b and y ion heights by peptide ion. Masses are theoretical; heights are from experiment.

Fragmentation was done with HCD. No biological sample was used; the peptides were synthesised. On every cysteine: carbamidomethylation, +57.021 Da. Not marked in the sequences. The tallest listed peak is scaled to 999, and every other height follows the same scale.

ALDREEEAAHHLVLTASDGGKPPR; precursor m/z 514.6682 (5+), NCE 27
175.119  79 y1 | 185.128  242 b2 | 249.163  85 y4++ | 272.172  45 y2 | 306.185  393 y6++ | 329.174  55 y10+++ | 363.698  201 y7++ | 366.868  103 y11+++ | 369.224  456 y3 | 407.214  466 y8++ |
442.733  487 y9++ | 456.257  53 b4 | 458.225  227 b12+++ | 483.272  100 y14+++ | 491.248  200 b13+++ | 493.257  999 y10++ | 528.943  199 b14+++ | 528.958  199 y15+++ | 549.799  637 y11++ | 552.637  123 y16+++ |
561.762  103 b10++ | 576.316  413 y17+++ | 585.299  119 b5 | 586.304  123 b16+++ | 599.333  193 y12++ | 615.315  157 b17+++ | 619.331  227 y18+++ | 630.292  532 b11++ | 655.875  101 y13++ | 662.345  120 y19+++ |
686.834  707 b12++ | 714.342  182 b6 | 724.404  87 y14++ | 726.389  125 y7 | 736.368  530 b13++ | 792.910  116 b14++ | 813.421  180 y8 | 843.384  124 b7

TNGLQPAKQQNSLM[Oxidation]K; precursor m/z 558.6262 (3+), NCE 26
147.113  20 y1 | 216.098  173 b2 | 273.119  138 b3 | 294.148  24 y2 | 386.203  82 b4 | 494.264  21 y4 | 496.763  52 y8++ | 514.262  25 b5 | 532.282  62 y9++ | 580.808  999 y10++ |
608.307  31 y5 | 644.838  180 y11++ | 701.380  99 y12++ | 729.890  697 y13++ | 736.366  27 y6 | 786.912  127 y14++ | 864.424  20 y7 | 1160.609  43 y10

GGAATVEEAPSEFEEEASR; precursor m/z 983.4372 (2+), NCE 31
175.119  60 y1 | 186.087  127 b3 | 257.124  95 b4 | 262.151  30 y2 | 333.188  67 y3 | 358.172  176 b5 | 457.241  45 b6 | 462.231  60 y4 | 586.283  39 b7 | 590.759  36 y10++ |
591.273  93 y5 | 626.278  39 y11++ | 715.326  49 b8 | 720.316  49 y6 | 786.363  51 b9 | 867.384  84 y7 | 996.427  22 y8 | 1083.459  50 y9 | 1180.512  999 y10 | 1251.549  350 y11 |
1380.591  246 y12 | 1509.634  346 y13 | 1608.702  103 y14 | 1709.750  30 y15

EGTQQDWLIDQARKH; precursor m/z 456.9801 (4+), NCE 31
156.077  772 y1 | 187.071  17 b2 | 284.172  18 y2 | 320.188  143 y5++ | 377.701  380 y6++ | 416.178  62 b4 | 434.243  999 y7++ | 440.273  32 y3 | 490.785  745 y8++ | 511.310  96 y4 |
544.236  31 b5 | 557.281  18 b14+++ | 583.825  217 y9++ | 639.369  156 y5 | 659.263  83 b6 | 754.395  380 y6 | 845.342  33 b7 | 867.480  114 y7 | 980.564  23 y8

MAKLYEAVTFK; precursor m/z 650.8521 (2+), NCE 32
147.113  250 y1 | 203.085  122 b2 | 283.171  5 y5++ | 294.181  274 y2 | 331.180  185 b3 | 395.229  432 y3 | 404.207  13 b7++ | 429.224  6 y7++ | 444.264  489 b4 | 453.741  6 b8++ |
494.297  124 y4 | 504.265  25 b9++ | 549.813  510 y9++ | 565.334  245 y5 | 585.332  180 y10++ | 607.327  66 b5 | 694.377  298 y6 | 736.370  43 b6 | 807.407  68 b7 | 857.440  999 y7 |
906.475  57 b8 | 970.524  775 y8 | 1007.523  39 b9 | 1098.619  166 y9 | 1154.591  15 b10 | 1169.656  86 y10